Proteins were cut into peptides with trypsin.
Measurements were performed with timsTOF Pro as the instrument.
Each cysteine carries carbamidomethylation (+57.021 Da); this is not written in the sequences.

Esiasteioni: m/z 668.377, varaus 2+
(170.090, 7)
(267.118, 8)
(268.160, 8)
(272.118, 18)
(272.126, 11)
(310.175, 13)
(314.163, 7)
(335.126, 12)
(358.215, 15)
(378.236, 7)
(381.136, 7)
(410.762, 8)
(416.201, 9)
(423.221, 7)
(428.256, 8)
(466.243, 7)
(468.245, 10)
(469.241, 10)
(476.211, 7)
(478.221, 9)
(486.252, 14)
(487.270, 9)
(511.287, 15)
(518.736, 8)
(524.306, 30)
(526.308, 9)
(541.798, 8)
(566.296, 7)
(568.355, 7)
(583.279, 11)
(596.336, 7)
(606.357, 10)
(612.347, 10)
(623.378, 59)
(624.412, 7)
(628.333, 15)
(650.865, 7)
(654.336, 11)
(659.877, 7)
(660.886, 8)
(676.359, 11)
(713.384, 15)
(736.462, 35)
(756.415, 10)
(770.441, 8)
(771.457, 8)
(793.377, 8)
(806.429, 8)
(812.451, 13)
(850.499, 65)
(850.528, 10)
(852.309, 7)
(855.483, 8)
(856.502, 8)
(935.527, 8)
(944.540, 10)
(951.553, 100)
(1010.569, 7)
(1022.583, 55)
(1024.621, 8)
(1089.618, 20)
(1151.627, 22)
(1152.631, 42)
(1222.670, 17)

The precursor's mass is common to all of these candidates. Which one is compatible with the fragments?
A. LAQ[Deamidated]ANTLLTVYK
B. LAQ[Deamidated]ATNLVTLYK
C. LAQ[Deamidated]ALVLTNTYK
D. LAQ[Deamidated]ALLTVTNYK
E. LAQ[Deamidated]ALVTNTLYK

The answer is B. How many b and y ions does each candidate match? 8 for A, 12 for B, 5 for C, 5 for D and 7 for E.

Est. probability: 99%
Peaks accounted for: 310.175 -> y2; 524.306 -> y4; 623.378 -> y5; 736.462 -> y6; 850.499 -> y7; 951.553 -> y8; 1022.583 -> y9; 1151.627 -> y10; 1222.670 -> y11; 486.252 -> b5; 713.384 -> b7; 812.451 -> b8; 606.357 -> y5-NH3; 468.245 -> b5-H2O; 583.279 -> b6-NH3; 659.877 -> p-NH3^2; 272.126 -> internal AQ[Deamidated]A